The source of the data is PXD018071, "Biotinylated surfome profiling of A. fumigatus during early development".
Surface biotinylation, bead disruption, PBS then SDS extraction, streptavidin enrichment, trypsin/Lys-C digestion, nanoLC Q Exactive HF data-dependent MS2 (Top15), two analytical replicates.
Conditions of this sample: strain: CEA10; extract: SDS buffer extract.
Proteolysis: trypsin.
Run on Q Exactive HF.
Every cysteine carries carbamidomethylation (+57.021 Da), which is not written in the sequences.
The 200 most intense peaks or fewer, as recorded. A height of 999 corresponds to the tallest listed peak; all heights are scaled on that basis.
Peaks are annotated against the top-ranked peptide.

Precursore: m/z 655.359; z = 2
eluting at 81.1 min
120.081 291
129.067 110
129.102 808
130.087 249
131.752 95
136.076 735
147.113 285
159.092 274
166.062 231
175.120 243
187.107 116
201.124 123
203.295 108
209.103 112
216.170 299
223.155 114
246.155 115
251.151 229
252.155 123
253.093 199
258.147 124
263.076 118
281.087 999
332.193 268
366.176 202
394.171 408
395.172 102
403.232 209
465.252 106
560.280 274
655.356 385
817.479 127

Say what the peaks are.
int(AG) (129.067); y1-H2O (129.102); y1-NH3 (130.087); y1 (147.113); b1 (166.062); int(VT) (201.124); a2 (253.093); y2-NH3 (258.147); b2-H2O (263.076); b2 (281.087); y3 (332.193); a3 (366.176); b3 (394.171); b3 iso1 (395.172); y4 (403.232); precursor++ (655.356); y8 (817.479)

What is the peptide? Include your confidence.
{"[+27.9949]-HDLVTTLVAGQK": 0.90}